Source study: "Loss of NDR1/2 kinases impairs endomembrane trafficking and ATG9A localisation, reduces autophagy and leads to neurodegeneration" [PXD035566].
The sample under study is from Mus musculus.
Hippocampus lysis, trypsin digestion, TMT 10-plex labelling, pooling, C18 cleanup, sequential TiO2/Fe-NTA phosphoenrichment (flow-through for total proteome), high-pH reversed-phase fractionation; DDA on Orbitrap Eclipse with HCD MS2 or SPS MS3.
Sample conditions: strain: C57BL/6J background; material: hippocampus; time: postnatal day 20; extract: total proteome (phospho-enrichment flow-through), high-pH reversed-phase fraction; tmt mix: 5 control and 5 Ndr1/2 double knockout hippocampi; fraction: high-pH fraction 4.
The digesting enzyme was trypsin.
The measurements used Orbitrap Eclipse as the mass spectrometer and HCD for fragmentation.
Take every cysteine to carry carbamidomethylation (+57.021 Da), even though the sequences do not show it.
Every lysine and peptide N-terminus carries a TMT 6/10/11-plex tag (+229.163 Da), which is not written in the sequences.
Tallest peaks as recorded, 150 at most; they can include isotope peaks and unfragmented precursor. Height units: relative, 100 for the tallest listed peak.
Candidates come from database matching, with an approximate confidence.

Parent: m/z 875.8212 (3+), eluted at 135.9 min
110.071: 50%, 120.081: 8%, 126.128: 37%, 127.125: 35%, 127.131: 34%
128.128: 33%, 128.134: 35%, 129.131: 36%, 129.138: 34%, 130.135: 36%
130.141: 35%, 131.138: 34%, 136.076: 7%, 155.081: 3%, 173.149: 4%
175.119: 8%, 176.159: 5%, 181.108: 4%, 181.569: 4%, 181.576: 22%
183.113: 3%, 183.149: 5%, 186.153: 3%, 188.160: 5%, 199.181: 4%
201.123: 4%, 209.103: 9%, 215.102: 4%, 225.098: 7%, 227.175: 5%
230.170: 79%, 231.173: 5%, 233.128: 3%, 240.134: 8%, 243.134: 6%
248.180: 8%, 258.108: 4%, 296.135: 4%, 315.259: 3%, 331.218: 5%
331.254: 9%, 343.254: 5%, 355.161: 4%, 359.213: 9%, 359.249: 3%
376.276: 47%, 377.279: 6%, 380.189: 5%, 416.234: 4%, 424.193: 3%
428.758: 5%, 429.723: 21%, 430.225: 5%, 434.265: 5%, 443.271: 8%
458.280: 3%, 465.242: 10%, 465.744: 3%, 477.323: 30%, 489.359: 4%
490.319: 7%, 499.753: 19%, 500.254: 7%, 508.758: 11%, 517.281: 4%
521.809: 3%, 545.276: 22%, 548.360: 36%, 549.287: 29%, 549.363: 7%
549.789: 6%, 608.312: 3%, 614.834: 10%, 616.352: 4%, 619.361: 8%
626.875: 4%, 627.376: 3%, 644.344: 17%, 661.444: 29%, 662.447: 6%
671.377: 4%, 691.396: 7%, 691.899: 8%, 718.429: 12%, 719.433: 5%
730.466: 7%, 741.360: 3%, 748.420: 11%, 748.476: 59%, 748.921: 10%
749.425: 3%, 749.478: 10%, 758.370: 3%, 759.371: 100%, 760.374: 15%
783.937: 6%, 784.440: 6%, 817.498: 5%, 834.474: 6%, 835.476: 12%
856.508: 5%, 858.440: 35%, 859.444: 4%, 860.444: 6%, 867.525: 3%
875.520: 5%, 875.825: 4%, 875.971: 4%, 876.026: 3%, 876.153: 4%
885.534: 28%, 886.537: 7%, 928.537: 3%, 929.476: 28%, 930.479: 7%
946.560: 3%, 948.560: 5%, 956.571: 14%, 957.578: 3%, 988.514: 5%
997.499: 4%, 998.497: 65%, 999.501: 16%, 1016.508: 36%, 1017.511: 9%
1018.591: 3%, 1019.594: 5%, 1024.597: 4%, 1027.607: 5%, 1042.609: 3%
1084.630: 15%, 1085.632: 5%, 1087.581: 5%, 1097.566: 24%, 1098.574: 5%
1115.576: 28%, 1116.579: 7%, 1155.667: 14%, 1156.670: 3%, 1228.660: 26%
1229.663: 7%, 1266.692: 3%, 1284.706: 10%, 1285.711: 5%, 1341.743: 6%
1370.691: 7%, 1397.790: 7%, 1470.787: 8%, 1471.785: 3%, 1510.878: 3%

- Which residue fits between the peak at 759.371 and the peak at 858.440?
  Taking the difference yields 99.069, in agreement with valine (V), residue mass 99.068.

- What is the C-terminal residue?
  The residue is lysine (K).

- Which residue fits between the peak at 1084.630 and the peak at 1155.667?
  The two peaks differ by 71.037; this matches alanine (A), residue mass 71.037.

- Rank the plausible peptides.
  EGQ(deam)VDVASVLLEAGAAHSLATK (high)

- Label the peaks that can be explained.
  376.276: y1
477.323: y2
548.360: y3
661.444: y4
748.476: y5
885.534: y6
443.271: y6 2+
956.571: y7
1027.607: y8
1084.630: y9
1155.667: y10
1284.706: y11
1397.790: y12
1510.878: y13
359.213: b1
416.234: b2
545.276: b3
644.344: b4
759.371: b5
858.440: b6
929.476: b7
1016.508: b8
1115.576: b9
1228.660: b10
1341.743: b11
1470.787: b12
359.249: y1-NH3
730.466: y5-H2O
867.525: y6-H2O
434.265: y6-H2O 2+
1266.692: y11-H2O
741.360: b5-H2O
998.497: b8-H2O
1097.566: b9-H2O
331.218: a1
517.281: a3
616.352: a4
988.514: a8
1087.581: a9
875.825: precursor 3+
181.108: internal-AH-CO
183.113: internal-SL-H2O
199.181: internal-LL-CO
201.123: internal-SL
209.103: internal-AH
215.102: internal-VD
225.098: internal-HS
227.175: internal-LL
243.134: internal-LE
258.108: internal-EAG
296.135: internal-AHS
110.071: H immonium
230.170: intact tag
126.128: reporter
127.125: reporter
127.131: reporter
128.128: reporter
128.134: reporter
129.131: reporter
129.138: reporter
130.135: reporter
130.141: reporter
131.138: reporter
231.173: intact tag isotope
377.279: y1 isotope
549.363: y3 isotope
662.447: y4 isotope
749.478: y5 isotope
760.374: b5 isotope
859.444: b6 isotope
876.153: precursor 3+ isotope
886.537: y6 isotope
930.479: b7 isotope
957.578: y7 isotope
999.501: b8-H2O isotope
1017.511: b8 isotope
1085.632: y9 isotope
1098.574: b9-H2O isotope
1116.579: b9 isotope
1156.670: y10 isotope
1229.663: b10 isotope
1285.711: y11 isotope
1471.785: b12 isotope

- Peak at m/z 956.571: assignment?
  You are looking at y7 at m/z 956.571, which corresponds to the last 7 residues (AHSLATK), charge 1+.

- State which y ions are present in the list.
  y1, y2, y3, y4, y5, y6, y7, y8, y9, y10, y11, y12 and y13.

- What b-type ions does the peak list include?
  b1, b2, b3, b4, b5, b6, b7, b8, b9, b10, b11 and b12.

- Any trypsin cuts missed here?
  No site was missed.